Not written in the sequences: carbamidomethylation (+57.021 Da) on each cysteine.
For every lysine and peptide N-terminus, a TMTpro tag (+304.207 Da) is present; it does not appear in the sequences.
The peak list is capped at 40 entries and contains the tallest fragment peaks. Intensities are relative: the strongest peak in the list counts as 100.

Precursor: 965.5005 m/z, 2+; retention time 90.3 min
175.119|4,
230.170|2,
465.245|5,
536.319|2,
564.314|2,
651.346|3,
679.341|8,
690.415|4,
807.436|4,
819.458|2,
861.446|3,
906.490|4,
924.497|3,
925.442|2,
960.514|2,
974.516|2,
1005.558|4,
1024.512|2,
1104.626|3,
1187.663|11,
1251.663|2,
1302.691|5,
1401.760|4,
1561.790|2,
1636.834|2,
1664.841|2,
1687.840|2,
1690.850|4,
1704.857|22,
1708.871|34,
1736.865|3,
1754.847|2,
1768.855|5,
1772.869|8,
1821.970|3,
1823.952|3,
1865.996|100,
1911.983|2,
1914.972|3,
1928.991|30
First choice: CVDM(ox)VVSELTSTIR
ID confidence: fairly confident, 90%
Theoretical neutral mass: 1928.9872 Da
Matched intensity: 23%
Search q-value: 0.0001
Protein match: Dynamin-1 (Dnm1, P21575)
Position in protein: 427-440
Order not shown by the fragments: L9-I13
Fragment assignments:
175.119 → y1
465.245 → b1
536.319 → a2
564.314 → b2
651.346 → a3
679.341 → b3
690.415 → y6
819.458 → y7
861.446 → b5-CH4SO
906.490 → y8
925.442 → b5
960.514 → b6-CH4SO
1005.558 → y9
1024.512 → b6
1104.626 → y10
1187.663 → y11-CH4SO
1251.663 → y11
1302.691 → y12-CH4SO
1401.760 → y13-CH4SO

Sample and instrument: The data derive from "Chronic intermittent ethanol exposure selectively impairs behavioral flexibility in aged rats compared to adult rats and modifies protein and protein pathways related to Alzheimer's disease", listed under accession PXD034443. Sample organism: Rattus norvegicus. Recorded for this sample: material: hippocampus; time: aged (70 weeks old at start); tmt mix: ethanol gavage and water gavage rats; fraction: 3. Proteins were digested with trypsin. Instrument = Q Exactive HF.